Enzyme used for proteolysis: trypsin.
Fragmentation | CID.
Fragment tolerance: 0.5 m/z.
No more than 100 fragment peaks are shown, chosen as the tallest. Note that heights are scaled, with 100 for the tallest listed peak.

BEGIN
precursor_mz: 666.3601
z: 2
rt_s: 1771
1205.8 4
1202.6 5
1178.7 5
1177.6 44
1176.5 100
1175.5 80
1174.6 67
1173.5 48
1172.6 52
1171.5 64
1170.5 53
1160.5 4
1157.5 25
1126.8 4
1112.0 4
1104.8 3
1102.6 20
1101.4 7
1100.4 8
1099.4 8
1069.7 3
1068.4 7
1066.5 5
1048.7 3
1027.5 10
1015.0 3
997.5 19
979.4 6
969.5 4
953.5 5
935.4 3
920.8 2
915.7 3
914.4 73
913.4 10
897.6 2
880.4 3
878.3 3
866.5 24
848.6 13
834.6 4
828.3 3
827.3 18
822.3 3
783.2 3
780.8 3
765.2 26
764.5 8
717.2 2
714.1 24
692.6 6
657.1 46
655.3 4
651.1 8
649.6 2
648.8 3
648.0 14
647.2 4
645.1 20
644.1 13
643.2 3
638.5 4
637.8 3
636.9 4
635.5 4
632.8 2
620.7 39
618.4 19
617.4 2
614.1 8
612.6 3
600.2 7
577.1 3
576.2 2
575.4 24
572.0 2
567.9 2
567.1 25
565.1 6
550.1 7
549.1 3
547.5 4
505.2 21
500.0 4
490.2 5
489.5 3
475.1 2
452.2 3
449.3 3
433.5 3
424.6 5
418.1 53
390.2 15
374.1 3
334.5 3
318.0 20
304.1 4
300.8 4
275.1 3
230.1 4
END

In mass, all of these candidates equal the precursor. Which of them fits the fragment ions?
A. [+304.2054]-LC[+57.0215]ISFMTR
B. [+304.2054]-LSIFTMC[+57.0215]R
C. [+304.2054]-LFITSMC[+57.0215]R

The answer is B.

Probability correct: 99%
Peak identities: [(318.0, "y2-NH3"), (390.2, "a1"), (418.1, "b1"), (505.2, "b2"), (549.1, "y4-H2O"), (550.1, "y4-NH3"), (567.1, "y4"), (618.4, "b3"), (657.1, "prec-H2O^2"), (714.1, "y5"), (765.2, "b4"), (827.3, "y6"), (828.3, "y6 13C"), (848.6, "b5-H2O"), (866.5, "b5"), (914.4, "y7"), (979.4, "b6-H2O"), (997.5, "b6"), (1157.5, "b7")]